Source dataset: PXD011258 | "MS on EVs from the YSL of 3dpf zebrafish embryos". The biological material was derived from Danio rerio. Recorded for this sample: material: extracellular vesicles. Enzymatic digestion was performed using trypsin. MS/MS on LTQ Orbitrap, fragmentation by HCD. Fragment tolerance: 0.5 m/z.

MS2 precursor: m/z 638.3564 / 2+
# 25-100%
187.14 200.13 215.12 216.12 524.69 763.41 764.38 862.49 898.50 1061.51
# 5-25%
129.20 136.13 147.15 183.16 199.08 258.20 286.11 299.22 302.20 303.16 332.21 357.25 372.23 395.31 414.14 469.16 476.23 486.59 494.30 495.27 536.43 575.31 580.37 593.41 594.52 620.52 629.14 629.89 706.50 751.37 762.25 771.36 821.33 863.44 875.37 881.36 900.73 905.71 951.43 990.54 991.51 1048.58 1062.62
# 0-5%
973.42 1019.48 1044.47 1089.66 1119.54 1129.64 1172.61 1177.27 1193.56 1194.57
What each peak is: 395.31 -> y3+ +YGR | 494.30 -> y4+ +V | 593.41 -> y5+ +V | 706.50 -> y6+ +L | 763.41 -> y7+ +G | 862.49 -> y8+ +V | 990.54 -> y9+ +Q | 1061.51 -> y10+ +A | 215.12 -> b2+ +DV | 286.11 -> b3+ +A | 414.14 -> b4+ +Q | 881.36 -> b9+ | 476.23 -> y4-H2O+ | 575.31 -> y5-H2O+ | 187.14 -> a2+ | 258.20 -> a3+ | 629.14 -> precursor-H2O++ | 136.13 -> imm. Y | 594.52 -> y5+ isotope | 764.38 -> y7+ isotope | 1062.62 -> y10+ isotope
Best match: DVAQVGLVVYGR
Est. probability: 0.99
Modified residues: none
Elemental formula: C57H94N16O17
Theoretical neutral mass: 1274.6983 Da
Precursor error: -0.0 ppm
Share of listed intensity explained: 56%
Bonds covered: 8 of 11
Protein match: von Willebrand factor A domain-containing protein 2 (vwa2, A0AA70RFA5)
Taxon: Danio rerio